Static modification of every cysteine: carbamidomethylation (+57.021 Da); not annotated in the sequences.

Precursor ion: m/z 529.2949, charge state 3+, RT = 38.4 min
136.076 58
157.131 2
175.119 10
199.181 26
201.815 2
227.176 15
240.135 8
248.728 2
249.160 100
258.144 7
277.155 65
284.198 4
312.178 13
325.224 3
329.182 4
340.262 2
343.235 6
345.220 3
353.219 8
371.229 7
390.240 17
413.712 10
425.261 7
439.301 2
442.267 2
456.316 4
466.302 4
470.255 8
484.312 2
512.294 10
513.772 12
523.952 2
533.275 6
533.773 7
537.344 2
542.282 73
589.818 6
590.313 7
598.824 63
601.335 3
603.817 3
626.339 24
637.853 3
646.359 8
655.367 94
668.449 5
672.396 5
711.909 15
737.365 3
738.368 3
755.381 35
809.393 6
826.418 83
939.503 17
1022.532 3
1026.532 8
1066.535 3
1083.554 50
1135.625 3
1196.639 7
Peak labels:
- imm(Y), 136.076
- y(1), 175.119
- internal LL-CO, 199.181
- internal LL, 227.176
- internal LGS-H2O, 240.135
- a(2), 249.160
- internal LGS, 258.144
- b(2), 277.155
- internal LLG, 284.198
- y(2), 312.178
- internal GSIA, 329.182
- internal LLL, 340.262
- internal LLGS, 371.229
- b(3), 390.240
- y(7)++, 413.712
- y(3), 425.261
- y(8)++, 470.255
- y(4), 512.294
- y(9)++, 513.772
- y(10)-H2O++, 533.275
- y(10)-NH3++, 533.773
- y(10)++, 542.282
- y(11)-H2O++, 589.818
- y(11)-NH3++, 590.313
- y(11)++, 598.824
- y(5), 626.339
- y(12)-H2O++, 646.359
- y(12)++, 655.367
- y(13)++, 711.909
- y(6)-H2O, 737.365
- y(6), 755.381
- y(7)-NH3, 809.393
- y(7), 826.418
- y(8), 939.503
- y(9), 1026.532
- y(10)-NH3, 1066.535
- y(10), 1083.554
- y(11), 1196.639
Rank 1: YLLLGSIAENSLHR, 99%
Modifications: none
Elemental formula: C71H116N20O21
Monoisotopic mass: 1584.8624 Da
Error: +0.3 ppm
Matched intensity: 93%
Bond coverage: 13 of 13
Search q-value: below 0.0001
Protein's organism: Ferrimicrobium acidiphilum
Neutral mass: 1584.863 Da
Order taken from the database: none

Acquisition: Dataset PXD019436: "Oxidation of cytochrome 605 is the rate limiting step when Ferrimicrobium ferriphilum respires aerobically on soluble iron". Sample from Ferrimicrobium acidiphilum DSM 19497. The sample: strain: DSM 19497; material: cells. For digestion, trypsin was used. Instrument and fragmentation method: Orbitrap Fusion, HCD.